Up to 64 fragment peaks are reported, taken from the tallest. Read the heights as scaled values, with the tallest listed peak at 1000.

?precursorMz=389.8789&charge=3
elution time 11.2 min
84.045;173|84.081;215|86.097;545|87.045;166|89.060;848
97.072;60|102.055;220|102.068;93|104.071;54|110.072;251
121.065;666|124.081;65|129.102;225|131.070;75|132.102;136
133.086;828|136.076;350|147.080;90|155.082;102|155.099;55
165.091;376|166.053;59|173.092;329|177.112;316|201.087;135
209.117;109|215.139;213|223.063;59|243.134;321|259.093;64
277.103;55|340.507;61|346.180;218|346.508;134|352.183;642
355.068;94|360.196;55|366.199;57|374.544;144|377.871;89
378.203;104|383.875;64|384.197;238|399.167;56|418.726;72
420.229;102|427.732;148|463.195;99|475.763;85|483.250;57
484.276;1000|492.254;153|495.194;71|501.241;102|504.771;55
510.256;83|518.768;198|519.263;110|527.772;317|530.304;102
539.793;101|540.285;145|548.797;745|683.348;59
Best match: AEKRHREEL
Conf.: 0.99
Lower-ranked matches: none
PTMs: none
Calculated mass: 1166.6156 Da
Error: -0.6 ppm
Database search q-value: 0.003
Protein: Nuclear mitotic apparatus protein 1 (NUMA1, Q14980)
Neutral mass: 1166.615 Da
Residues whose order the peaks leave open: H5-E8
Peak annotations:
84.05 Imm-E-H2O
84.08 Imm-K-NH3
86.10 Imm-L/I
102.06 Imm-E
110.07 Imm-H
132.10 y1
173.09 a2
201.09 b2
243.13 y2-H2O
366.20 y8³⁺
383.88 p-H2O³⁺
420.23 y6²⁺
475.76 y7-NH3²⁺
484.28 y7²⁺
510.26 b8-NH3²⁺
518.77 b8²⁺
539.79 y8-H2O²⁺
540.29 y8-NH3²⁺
548.80 y8²⁺
683.35 y5

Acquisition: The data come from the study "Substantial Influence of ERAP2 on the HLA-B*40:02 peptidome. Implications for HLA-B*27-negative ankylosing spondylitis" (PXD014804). Taxonomy: Homo sapiens. Data were acquired on peptides that had not been treated with a protease. The instrument in this experiment was Q Exactive; ions were fragmented by HCD.